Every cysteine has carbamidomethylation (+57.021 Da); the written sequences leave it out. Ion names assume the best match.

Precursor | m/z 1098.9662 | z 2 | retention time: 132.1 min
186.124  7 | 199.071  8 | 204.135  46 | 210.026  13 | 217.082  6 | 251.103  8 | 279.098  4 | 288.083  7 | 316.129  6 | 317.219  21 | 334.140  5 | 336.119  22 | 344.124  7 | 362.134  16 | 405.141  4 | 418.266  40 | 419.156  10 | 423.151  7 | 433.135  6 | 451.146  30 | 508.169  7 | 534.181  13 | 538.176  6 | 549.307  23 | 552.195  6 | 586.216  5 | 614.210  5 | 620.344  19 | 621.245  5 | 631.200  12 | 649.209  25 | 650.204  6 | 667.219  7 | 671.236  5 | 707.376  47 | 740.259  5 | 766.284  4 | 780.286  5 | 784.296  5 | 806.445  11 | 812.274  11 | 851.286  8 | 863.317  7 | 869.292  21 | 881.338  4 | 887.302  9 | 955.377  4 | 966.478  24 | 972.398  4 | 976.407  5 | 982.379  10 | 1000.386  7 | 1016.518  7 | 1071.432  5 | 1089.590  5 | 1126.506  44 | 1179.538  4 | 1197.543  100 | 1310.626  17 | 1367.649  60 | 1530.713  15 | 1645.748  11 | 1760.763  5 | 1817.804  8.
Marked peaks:
204.135 y(2)
317.219 y(3)
418.266 y(4)
549.307 y(5)
620.344 y(6)
707.376 y(7)
806.445 y(8)
966.478 y(9)
1126.506 y(10)
1197.543 y(11)
1310.626 y(12)
1367.649 y(13)
1530.713 y(14)
1645.748 y(15)
1760.763 y(16)
217.082 b(2)
552.195 b(5)
667.219 b(6)
887.302 b(8)
1000.386 b(9)
1071.432 b(10)
186.124 y(2)-H2O
1179.538 y(11)-H2O
199.071 b(2)-H2O
362.134 b(3)-H2O
419.156 b(4)-H2O
534.181 b(5)-H2O
649.209 b(6)-H2O
812.274 b(7)-H2O
869.292 b(8)-H2O
982.379 b(9)-H2O
972.398 a(9)
251.103 internal SY
279.098 internal DY
288.083 internal GDD
336.119 internal YGD
423.151 internal SYGD
451.146 internal YGDD
ID: ESYGDDYGIACCVSAMTIGK (near certain, 99%)
Modified residues: only the fixed ones; Formula: C91H141N23O34S3; Error: +0.2 ppm; Share of listed intensity explained: 82%; Cleavages seen: 16 of 19; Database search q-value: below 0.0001; Source protein: Formate acetyltransferase (pflB, Q99WZ7); Residues: 403-422; Measured neutral mass: 2195.918 Da

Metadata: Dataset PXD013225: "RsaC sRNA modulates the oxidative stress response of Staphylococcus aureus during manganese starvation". The biological source of the sample is Staphylococcus aureus. Sample conditions: material: cytoplasmic proteins; method: label-free nanoLC-MS/MS. The digesting enzyme was trypsin.